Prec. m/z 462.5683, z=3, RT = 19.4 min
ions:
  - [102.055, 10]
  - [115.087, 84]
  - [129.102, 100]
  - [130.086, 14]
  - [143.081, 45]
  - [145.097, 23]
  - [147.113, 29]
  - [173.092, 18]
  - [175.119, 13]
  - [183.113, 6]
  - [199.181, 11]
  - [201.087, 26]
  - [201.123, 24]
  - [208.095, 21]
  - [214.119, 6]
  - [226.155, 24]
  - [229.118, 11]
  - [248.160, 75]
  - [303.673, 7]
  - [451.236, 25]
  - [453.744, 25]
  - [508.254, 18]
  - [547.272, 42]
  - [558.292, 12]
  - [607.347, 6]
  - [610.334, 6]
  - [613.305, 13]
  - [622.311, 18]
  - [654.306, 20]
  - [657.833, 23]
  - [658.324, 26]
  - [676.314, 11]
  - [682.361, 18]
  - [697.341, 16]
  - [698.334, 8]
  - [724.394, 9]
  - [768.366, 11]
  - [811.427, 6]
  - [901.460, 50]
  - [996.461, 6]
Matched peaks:
imm E	102.055
a2	115.087
y1-H2O	129.102
y1-NH3	130.086
b2	143.081
y1	147.113
y3-H2O^2+	173.092
internal AE	201.087
internal EV-CO	201.123
internal VN	214.119
internal PK	226.155
internal EV	229.118
y2	248.160
y8^2+	451.236
y9^2+	508.254
y5	547.272
y11-H2O^2+	613.305
y11^2+	622.311
internal PKEPSD	654.306
y12^2+	657.833
y6	676.314
y8	901.460
First choice: AAEVNPKEPSDTK
Estimated probability: 99%
Modified residues: none | Calculated mass: 1384.6834 Da | Mass error: -0.3 ppm | Precursor neutral mass: 1384.683 Da | Order not shown by the fragments: E3-V4, P6-K7, P9-D11

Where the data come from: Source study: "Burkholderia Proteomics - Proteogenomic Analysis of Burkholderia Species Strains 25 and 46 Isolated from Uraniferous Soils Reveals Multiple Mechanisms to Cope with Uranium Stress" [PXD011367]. The sample analysed here came from Burkholderia sp. H5.7(2011). The digesting enzyme was trypsin. The instrument was Q Exactive.